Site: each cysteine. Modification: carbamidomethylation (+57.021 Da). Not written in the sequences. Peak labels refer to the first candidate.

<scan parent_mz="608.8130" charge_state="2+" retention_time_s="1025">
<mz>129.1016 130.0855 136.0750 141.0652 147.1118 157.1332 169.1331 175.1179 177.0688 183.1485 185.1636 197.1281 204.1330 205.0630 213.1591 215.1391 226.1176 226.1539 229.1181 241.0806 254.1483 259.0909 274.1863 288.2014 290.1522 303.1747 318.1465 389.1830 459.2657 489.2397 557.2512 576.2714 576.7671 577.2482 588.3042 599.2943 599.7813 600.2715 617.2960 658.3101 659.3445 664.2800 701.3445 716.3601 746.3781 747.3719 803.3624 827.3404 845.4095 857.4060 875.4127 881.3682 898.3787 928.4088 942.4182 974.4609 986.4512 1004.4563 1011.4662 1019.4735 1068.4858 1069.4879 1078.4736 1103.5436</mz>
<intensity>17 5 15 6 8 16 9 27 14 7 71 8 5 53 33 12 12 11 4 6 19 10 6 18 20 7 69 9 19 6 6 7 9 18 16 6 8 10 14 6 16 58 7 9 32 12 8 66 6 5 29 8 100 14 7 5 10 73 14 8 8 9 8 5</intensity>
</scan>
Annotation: 1004.4563 -> y(9) | 185.1636 -> a(2) | 213.1591 -> b(2) | 746.3781 -> y(7) | 875.4127 -> y(8) | 175.1179 -> y(1) | 459.2657 -> y(4) | 659.3445 -> y(6) | 588.3042 -> y(5) | 986.4512 -> y(9)-18 | 303.1747 -> y(2) | 857.4060 -> y(8)-18 | 1103.5436 -> y(10)
Leading candidate: LVEESAEGVQR (very strong, 99%)
Theoretical neutral mass: 1215.6095 Da
Matched intensity: 30%
Bond coverage: 9 of 10
Source protein: Monoglyceride lipase faah-4 (faah-4, Q9U217)
Organism: Caenorhabditis elegans
Observed mass: 1215.611 Da
Residues whose order the peaks leave open: G8-V9

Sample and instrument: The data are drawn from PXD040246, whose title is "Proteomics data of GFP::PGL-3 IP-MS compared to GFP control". Sampled organism(s): Caenorhabditis elegans. The sample: material: embryos; treatment: heat stress (26 °C); extract: GFP-Trap immunoprecipitation. Proteolytic enzyme: trypsin. Acquisition: HCD on Orbitrap Exploris 480.